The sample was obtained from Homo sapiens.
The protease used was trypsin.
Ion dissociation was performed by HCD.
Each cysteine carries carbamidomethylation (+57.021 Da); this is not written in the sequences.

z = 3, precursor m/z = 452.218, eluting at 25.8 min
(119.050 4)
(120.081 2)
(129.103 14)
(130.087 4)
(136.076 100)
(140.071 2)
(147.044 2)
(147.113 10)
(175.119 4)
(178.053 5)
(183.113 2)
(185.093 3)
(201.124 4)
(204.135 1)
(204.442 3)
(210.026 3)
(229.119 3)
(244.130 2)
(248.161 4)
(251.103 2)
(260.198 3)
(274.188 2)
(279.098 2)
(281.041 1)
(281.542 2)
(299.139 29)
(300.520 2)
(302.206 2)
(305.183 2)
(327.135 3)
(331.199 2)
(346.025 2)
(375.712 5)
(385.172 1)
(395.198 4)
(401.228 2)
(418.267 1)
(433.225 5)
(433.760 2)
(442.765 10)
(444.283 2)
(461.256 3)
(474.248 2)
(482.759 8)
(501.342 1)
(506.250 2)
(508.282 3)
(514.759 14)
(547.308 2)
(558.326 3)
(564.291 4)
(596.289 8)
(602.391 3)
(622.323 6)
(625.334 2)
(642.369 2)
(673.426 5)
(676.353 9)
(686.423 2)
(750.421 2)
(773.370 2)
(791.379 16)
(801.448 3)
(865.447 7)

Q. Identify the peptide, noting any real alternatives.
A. YYYDKNIM[Oxidation]TK
Probability correct: 99%

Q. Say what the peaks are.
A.
147.113	y1
248.161	y2
395.198	y3
508.282	y4
622.323	y5
750.421	y6
375.712	y6(2+)
865.447	y7
433.225	y7(2+)
514.759	y8(2+)
596.289	y9(2+)
327.135	b2
129.103	y1-18
130.087	y1-17
331.199	y3-64
444.283	y4-64
558.326	y5-64
686.423	y6-64
801.448	y7-64
401.228	y7-64(2+)
482.759	y8-64(2+)
506.250	y8-17(2+)
564.291	y9-64(2+)
299.139	a2
244.130	int(DK)
251.103	int(YD-28)
279.098	int(YD)
136.076	imm(Y)
Probably co-isolated: IDEELTGK/2 at m/z 452.74, with y2 204.135, b2 229.119, y3 305.183, y4 418.267, y5 547.308, y6 676.353, y7 791.379